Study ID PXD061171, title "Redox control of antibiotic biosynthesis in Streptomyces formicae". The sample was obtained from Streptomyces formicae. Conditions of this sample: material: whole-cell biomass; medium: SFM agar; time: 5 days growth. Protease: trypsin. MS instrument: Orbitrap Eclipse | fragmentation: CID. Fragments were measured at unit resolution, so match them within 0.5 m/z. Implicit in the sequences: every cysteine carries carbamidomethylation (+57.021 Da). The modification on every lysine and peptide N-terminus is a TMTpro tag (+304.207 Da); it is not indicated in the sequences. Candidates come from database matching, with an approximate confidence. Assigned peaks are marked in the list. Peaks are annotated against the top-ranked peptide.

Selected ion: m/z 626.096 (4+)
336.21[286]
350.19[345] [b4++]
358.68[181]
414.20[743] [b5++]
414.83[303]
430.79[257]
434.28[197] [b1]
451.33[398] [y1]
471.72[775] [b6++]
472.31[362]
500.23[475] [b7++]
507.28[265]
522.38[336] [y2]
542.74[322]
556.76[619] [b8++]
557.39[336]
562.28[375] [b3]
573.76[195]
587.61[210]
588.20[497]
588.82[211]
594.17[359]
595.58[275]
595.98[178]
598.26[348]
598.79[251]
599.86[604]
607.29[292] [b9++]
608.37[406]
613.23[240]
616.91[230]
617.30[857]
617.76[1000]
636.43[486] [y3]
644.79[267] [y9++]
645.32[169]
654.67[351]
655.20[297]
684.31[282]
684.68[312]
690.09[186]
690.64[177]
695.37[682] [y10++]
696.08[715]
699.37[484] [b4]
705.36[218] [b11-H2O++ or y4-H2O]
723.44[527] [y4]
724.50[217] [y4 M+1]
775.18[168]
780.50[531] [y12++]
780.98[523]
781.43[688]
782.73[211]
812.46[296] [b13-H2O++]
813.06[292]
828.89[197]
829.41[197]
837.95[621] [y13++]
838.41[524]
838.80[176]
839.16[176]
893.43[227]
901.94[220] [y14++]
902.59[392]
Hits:
* EAGHQDGLTITLTHSNAK | confident, 99%
Calculated mass: 2500.3531 Da
Bonds covered: 12 of 17
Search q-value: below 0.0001
Protein's organism: Streptomyces formicae
Neutral mass: 2500.355 Da
Order not fixed by the main ion series: A2-G3, I10-H14